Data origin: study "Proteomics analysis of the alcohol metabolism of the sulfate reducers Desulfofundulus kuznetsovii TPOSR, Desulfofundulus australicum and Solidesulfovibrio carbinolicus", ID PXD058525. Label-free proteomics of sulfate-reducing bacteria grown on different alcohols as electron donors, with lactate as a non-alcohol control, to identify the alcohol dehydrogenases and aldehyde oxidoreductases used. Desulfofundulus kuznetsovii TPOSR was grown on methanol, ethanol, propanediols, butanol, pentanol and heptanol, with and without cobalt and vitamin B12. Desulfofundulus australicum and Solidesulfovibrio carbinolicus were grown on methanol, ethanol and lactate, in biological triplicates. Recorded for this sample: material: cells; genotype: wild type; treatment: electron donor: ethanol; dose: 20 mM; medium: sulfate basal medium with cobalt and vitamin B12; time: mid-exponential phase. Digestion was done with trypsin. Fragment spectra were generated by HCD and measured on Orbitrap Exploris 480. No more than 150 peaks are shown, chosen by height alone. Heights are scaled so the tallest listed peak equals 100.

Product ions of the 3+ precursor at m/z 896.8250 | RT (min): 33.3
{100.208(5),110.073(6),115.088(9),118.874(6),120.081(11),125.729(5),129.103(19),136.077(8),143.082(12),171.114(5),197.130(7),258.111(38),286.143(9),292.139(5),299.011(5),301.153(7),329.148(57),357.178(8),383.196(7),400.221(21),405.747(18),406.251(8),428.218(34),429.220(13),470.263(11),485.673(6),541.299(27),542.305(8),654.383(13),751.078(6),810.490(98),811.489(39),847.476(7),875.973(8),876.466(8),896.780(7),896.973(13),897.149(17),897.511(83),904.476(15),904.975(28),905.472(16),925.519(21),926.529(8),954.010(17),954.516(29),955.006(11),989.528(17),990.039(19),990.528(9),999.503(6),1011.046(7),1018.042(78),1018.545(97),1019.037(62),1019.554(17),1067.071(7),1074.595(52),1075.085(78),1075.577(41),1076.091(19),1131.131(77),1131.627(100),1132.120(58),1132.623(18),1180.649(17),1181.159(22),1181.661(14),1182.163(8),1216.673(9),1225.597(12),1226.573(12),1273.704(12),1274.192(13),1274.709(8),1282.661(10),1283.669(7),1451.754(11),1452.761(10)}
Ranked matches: {"AADAVLLGAVGGPKWDEIDPAIRPEK": "near certain"}
Monoisotopic mass: 2687.4283 Da | Bond coverage: 13 of 25 | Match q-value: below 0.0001 | Source protein: 3-isopropylmalate dehydrogenase (leuB, A0A4P6HS71) | Position in protein: 65-90
Ions assigned: a2 (115.088), y1-H2O (129.103), b2 (143.082), int. AV (171.114), b3 (258.111), int. DAV (286.143), a4 (301.153), b4 (329.148), int. ADAV (357.178), a5 (400.221), y7++ (405.747), y7++ isotope (406.251), b5 (428.218), b5 isotope (429.220), b6 (541.299), b6 isotope (542.305), b7 (654.383), y7 (810.490), y7 isotope (811.489), y15++ (875.973), y16++ (904.476), y16++ isotope (904.975), y16++ 2nd isotope (905.472), y8 (925.519), y8 isotope (926.529), y17++ (954.010), y17++ isotope (954.516), y18++ (989.528), y19++ (1018.042), y19++ isotope (1018.545), y20++ (1074.595), y21++ (1131.131), y21++ isotope (1131.627), y21++ 2nd isotope (1132.120), y21++ 3rd isotope (1132.623), y22++ (1180.649), y22++ isotope (1181.159), y22++ 2nd isotope (1181.661), y22++ 3rd isotope (1182.163), y24++ (1273.704), y11 (1282.661), y11 isotope (1283.669), y12-NH3 (1451.754), y12-NH3 isotope (1452.761)